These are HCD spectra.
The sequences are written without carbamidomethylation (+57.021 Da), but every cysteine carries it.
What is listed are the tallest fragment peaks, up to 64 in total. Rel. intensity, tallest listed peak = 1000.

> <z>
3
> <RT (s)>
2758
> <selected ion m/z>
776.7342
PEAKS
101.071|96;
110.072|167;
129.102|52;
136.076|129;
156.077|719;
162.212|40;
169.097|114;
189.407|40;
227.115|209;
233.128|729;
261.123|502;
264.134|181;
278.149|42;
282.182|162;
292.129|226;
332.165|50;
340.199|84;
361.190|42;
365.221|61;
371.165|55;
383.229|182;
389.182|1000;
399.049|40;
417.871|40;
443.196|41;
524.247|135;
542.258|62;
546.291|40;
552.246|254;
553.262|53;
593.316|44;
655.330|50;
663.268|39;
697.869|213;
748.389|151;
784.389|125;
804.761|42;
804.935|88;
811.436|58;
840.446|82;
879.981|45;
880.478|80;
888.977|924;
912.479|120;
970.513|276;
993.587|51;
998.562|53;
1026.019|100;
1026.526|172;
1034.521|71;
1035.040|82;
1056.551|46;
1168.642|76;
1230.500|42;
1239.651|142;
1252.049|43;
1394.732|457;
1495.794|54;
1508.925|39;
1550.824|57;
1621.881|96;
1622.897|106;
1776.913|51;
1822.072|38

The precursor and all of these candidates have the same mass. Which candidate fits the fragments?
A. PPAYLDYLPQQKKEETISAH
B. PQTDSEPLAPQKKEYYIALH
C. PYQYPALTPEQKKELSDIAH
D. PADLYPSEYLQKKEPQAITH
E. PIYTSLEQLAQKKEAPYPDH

Select C (PYQYPALTPEQKKELSDIAH).

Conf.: confident
Marked peaks: [(389.182, "b3"), (888.977, "y16^2"), (233.128, "a2"), (156.077, "y1"), (261.123, "b2"), (1394.732, "y12"), (970.513, "y17^2"), (552.246, "b4"), (292.129, "internal YQ"), (697.869, "y12^2"), (227.115, "y2"), (383.229, "internal PALT"), (264.134, "internal YQ-CO"), (1026.526, "y18-NH3^2 isotope"), (110.072, "immonium H"), (282.182, "internal PAL"), (748.389, "y13^2"), (524.247, "y5-H2O"), (136.076, "immonium Y"), (784.389, "y7"), (912.479, "y8"), (169.097, "internal PA"), (1026.019, "y18-NH3^2"), (101.071, "immonium Q"), (804.935, "y14^2"), (340.199, "y3"), (840.446, "y15^2"), (880.478, "y16-NH3^2"), (1168.642, "y10"), (542.258, "y5"), (1495.794, "y13"), (879.981, "y16-H2O^2"), (361.190, "a3")]